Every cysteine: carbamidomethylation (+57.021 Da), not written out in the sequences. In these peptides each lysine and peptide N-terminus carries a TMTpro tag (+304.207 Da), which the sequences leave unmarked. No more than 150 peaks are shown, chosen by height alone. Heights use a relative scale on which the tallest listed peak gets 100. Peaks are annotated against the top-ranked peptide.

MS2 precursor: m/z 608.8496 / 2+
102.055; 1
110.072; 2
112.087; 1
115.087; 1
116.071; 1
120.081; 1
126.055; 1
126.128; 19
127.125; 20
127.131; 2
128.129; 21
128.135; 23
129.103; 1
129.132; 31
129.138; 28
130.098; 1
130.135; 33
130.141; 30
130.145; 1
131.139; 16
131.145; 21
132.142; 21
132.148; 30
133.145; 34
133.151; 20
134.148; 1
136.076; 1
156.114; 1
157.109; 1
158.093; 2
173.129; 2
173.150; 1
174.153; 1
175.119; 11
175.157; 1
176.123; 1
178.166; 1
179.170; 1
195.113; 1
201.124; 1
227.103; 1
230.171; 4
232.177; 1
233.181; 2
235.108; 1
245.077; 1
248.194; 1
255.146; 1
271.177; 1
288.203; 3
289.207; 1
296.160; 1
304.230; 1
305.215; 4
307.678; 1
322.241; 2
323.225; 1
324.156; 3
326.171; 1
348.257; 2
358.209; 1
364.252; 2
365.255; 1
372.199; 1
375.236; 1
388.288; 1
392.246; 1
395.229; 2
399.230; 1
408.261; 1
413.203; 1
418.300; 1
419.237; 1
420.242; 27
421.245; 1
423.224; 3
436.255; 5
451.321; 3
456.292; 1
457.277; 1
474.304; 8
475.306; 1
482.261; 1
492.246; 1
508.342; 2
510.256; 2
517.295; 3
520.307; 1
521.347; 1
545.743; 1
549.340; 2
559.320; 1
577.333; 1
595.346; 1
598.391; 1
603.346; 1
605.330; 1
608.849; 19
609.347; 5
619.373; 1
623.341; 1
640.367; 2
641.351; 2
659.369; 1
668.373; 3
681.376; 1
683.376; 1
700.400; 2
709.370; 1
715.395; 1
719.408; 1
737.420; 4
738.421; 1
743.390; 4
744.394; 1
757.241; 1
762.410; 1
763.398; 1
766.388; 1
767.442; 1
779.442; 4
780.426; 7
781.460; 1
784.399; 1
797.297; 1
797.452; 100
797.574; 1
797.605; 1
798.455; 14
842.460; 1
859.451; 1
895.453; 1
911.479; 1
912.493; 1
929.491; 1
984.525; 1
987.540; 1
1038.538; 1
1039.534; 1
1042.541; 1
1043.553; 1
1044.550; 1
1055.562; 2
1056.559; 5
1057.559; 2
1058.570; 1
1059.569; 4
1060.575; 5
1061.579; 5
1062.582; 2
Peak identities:
797.452	y7
133.145	tag reporter
130.135	tag reporter
129.132	tag reporter
130.141	tag reporter
132.148	tag reporter
129.138	tag reporter
420.242	b1
128.135	tag reporter
131.145	tag reporter
132.142	tag reporter
128.129	tag reporter
133.151	tag reporter
127.125	tag reporter
126.128	tag reporter
608.849	precursor^2
131.139	tag reporter
798.455	y7 13C
175.119	y1
474.304	y4
780.426	y7-17
609.347	precursor^2 13C
743.390	b4
305.215	tag ion
779.442	y7-18
423.224	int(PPEV)
324.156	int(PPE)
517.295	b2
288.203	y2
127.131	tag reporter
158.093	y1-17
510.256	int(PPEVS)
700.400	y6
173.129	int(SL-28)
112.087	imm. R-17
623.341	int(PPEVSL)
271.177	y2-17
227.103	int(PE)
603.346	y5
375.236	y3
201.124	int(SL)
358.209	y3-17
421.245	b1 13C
195.113	int(PP)
929.491	b6
842.460	b5
326.171	int(PEV)
102.055	imm. E
683.376	y6-17
911.479	b6-18
130.145	tag reporter
715.395	a4
475.306	y4 13C
413.203	int(PEVS)
744.394	b4 13C
392.246	a1
289.207	y2 13C
399.230	y7^2
157.109	y1-18
457.277	y4-17
456.292	y4-18
176.123	y1 13C
134.148	tag reporter
Suggested sequence: DPPEVSLR
Match probability: 0.99
Elemental formula: C47[13C]7H90N12[15N]2O17
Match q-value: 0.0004
Measured neutral mass: 1215.685 Da
Stretches of unproven order: none

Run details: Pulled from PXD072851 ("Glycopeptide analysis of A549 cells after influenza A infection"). The sample: organism: Homo sapiens; influenza A virus; strain: A549; material: cells; fraction: F13. Cleavage enzyme: trypsin. For these spectra the fragmentation method was HCD.